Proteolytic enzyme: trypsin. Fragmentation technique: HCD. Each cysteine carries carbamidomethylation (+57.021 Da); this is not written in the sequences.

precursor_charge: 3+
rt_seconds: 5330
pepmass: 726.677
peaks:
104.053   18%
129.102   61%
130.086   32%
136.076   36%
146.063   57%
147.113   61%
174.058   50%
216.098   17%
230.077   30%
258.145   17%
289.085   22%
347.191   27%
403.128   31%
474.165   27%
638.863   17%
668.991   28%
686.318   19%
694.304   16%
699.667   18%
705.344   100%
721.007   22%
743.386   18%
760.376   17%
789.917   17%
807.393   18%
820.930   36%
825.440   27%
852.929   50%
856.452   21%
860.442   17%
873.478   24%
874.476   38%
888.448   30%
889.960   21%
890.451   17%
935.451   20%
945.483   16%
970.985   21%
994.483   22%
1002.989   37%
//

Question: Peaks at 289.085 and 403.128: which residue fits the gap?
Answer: The residue mass of asparagine (N) is 114.043, which matches the gap of 114.043.

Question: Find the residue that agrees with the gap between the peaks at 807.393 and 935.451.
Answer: A difference of 128.058 is observed; it matches glutamine (Q), residue mass 128.059.

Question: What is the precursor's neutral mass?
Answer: 2177.009 Da, calculated as (m/z − 1.00728) × 3.

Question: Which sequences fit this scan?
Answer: [+42.0106]-MDNAGKEREAVQLM[+15.9949]AEAEK
Confidence: high, 99%
Other candidates: n/a

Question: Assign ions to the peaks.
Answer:
precursor-CH4SO+++: 705.344
y1-H2O+: 129.102
y1+: 147.113
a1+: 146.063
y15++: 852.929
b1+: 174.058
y18++: 1002.989
y15-CH4SO++: 820.930
y1-NH3+: 130.086
b3+: 403.128
internal DN: 230.077
y16++: 888.448
y18+++: 668.991
b4+: 474.165
y3+: 347.191
precursor-NH3+++: 721.007
y18-NH3++: 994.483
b2+: 289.085
y16-CH4SO++: 856.452
y18-CH4SO++: 970.985
y8+: 935.451
b12++: 686.318
imm M: 104.053
y7+: 807.393
y13++: 760.376
y2-H2O+: 258.145
y17++: 945.483
y6+: 694.304